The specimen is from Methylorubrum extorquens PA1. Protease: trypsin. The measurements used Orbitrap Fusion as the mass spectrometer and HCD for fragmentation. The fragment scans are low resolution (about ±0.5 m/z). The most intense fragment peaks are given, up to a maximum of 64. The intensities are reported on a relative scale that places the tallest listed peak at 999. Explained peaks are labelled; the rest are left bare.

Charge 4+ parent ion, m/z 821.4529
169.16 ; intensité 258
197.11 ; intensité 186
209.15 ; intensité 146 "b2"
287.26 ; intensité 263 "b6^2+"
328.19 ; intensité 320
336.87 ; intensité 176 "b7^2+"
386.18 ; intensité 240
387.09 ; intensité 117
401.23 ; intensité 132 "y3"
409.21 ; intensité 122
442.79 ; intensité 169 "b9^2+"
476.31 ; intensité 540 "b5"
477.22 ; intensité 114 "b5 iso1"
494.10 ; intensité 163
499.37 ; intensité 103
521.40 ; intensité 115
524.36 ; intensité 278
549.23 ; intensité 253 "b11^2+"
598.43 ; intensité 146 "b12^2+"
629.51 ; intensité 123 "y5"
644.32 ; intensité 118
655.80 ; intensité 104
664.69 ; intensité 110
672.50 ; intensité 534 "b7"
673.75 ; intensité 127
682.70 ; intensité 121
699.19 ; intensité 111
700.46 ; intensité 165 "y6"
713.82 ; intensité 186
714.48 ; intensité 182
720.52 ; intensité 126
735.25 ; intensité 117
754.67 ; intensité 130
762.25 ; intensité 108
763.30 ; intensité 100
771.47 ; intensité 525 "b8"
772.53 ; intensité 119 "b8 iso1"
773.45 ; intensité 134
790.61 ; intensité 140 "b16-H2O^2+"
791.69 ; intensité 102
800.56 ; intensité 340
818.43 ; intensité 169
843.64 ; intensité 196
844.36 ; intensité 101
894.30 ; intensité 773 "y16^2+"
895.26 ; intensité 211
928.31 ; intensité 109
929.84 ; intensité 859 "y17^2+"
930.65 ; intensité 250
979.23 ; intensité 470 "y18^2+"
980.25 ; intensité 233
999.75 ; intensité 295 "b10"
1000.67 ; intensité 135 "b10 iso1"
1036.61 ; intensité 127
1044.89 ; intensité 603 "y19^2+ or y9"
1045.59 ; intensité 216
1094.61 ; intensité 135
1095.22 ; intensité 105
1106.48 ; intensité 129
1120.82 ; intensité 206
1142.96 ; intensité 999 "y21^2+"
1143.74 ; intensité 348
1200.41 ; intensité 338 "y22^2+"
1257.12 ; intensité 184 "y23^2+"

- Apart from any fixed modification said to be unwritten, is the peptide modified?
  None to report.

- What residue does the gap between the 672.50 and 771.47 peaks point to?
  A gap of 98.97 fits valine (V), residue mass 99.07.

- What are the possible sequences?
  HAPGIPVVLDPVMVATSGDRLISQEAVEILR
Posterior probability: 99%

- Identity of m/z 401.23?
  The peak at m/z 401.23 comes from y3, that is, the last 3 residues (ILR), charge 1+.

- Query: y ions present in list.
  y3, y5, y6, y16, y17, y18, y21, y22 and y23.

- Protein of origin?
  hydroxymethylpyrimidine kinase (thiD, A0A2N9AJC6), residues 96 to 126.